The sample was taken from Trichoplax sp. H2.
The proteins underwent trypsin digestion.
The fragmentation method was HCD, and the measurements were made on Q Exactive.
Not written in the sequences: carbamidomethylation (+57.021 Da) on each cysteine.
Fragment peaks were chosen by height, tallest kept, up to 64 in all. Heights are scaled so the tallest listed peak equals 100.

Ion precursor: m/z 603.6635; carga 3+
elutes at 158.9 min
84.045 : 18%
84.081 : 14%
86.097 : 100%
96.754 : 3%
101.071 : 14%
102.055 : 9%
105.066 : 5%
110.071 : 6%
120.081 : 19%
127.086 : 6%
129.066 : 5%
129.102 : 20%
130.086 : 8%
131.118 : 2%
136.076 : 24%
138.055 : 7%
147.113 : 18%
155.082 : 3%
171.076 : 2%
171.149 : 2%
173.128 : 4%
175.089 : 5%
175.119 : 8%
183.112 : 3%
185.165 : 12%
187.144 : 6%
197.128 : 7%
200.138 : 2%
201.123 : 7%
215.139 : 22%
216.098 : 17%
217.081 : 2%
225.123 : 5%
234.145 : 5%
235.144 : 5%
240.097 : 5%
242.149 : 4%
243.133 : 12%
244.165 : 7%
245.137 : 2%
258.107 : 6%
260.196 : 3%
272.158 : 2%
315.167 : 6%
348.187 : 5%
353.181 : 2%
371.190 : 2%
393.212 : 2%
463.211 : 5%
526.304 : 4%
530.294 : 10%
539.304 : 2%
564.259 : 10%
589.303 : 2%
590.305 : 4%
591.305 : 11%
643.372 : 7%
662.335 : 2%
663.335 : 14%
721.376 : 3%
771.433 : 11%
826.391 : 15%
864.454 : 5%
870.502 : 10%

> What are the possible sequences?
- KSGSAVIQVIYVTDNSK: 99%

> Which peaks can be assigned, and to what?
immonium Q-NH3 = 84.045, immonium K-NH3 = 84.081, immonium L/I = 86.097, immonium Q = 101.071, y1-H2O = 129.102, y1-NH3 = 130.086, immonium Y = 136.076, y1 = 147.113, int VT-CO = 173.128, int VT-H2O = 183.112, int VT = 201.123, int GSA = 216.098, int TD = 217.081, y2 = 234.145, int IQ = 242.149, int GSAV = 315.167, y3 = 348.187, y4 = 463.211, b6 = 530.294, y5 = 564.259, b7 = 643.372, y6 = 663.335, b8 = 771.433, y7 = 826.391, b9 = 870.502

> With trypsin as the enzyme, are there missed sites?
1 missed, following K1.

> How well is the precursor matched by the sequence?
The error is +0.4 ppm relative to the theoretical m/z of 603.6633.

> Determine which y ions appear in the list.
y1, y2, y3, y4, y5, y6 and y7.

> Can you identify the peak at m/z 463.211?
At m/z 463.211 the ion is y4, which denotes the last 4 residues (DNSK), charge 1+.